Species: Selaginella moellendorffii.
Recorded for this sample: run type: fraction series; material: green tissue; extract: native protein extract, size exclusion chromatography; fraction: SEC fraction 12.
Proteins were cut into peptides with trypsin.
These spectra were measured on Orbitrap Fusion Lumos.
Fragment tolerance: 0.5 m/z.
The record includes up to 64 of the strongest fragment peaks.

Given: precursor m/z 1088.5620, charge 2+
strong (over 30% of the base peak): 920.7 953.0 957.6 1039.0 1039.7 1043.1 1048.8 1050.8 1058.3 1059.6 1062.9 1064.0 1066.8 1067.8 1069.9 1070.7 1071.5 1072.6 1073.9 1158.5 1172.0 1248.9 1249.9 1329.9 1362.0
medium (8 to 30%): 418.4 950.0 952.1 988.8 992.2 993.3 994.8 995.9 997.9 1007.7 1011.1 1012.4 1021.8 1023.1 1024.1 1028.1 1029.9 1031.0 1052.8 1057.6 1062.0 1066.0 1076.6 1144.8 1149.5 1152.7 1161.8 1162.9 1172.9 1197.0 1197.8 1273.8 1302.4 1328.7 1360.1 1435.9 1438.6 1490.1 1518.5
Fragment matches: 418.4: y4, 920.7: y8, 1048.8: y9, 1144.8: y10-NH3, 1161.8: y10, 1248.9: y11, 1249.9: y11 M+1, 1362.0: y12, 1490.1: y13
Proposed sequence: LWSAQTQLSLQNFQIGGER
Confidence: highly likely
PTMs: none | Formula: C96H150N28O30 | Calculated mass: 2175.1073 Da | Precursor error: +1.0 ppm | Explained intensity: 17% | Cleavages seen: 7 of 18 | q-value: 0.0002 | Order not shown by the fragments: L1-T6, N12-I15, G16-R19